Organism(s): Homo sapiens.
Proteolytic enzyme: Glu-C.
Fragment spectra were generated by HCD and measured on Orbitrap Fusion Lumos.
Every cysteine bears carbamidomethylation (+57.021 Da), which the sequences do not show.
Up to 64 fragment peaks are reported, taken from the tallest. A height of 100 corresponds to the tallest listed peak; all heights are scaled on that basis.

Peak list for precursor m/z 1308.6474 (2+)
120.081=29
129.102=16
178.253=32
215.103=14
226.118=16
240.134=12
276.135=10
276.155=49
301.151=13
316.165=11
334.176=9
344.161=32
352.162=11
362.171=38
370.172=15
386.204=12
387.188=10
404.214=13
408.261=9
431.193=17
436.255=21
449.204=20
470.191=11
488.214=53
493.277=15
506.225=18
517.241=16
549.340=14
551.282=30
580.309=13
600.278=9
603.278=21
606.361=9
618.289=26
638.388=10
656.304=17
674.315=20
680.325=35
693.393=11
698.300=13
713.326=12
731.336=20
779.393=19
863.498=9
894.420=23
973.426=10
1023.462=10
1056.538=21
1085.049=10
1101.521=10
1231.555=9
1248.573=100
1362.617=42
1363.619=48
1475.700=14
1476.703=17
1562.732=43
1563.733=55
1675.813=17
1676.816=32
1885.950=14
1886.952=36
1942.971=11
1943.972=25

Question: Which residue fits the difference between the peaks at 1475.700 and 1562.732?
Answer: A gap of 87.032 fits serine (S), residue mass 87.032.

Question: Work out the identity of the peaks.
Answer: {"120.081": "immonium F", "215.103": "b2", "226.118": "PQ internal", "276.135": "FQ internal", "276.155": "y2", "334.176": "a3", "344.161": "b3-H2O", "362.171": "b3", "386.204": "y3-H2O", "387.188": "y3-NH3", "404.214": "y3", "431.193": "b4-H2O", "436.255": "PAGPI internal", "449.204": "b4", "470.191": "PQED internal", "488.214": "b5-H2O", "506.225": "b5", "549.340": "PAGPIL internal", "551.282": "y4", "603.278": "b6", "638.388": "PILSLN internal", "656.304": "b7-H2O", "674.315": "b7", "680.325": "y5", "698.300": "PQEDVE internal", "713.326": "b8-H2O", "731.336": "b8", "779.393": "y6", "894.420": "y7", "1023.462": "y8", "1231.555": "y10-NH3", "1248.573": "y10", "1362.617": "y11", "1363.619": "y11+i", "1475.700": "y12", "1476.703": "y12+i", "1562.732": "y13", "1563.733": "y13+i", "1675.813": "y14", "1676.816": "y14+i", "1885.950": "y16", "1942.971": "y17"}

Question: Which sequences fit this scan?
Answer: [Acetyl]-ATFSGPAGPILSLNPQEDVEFQKE, 0.99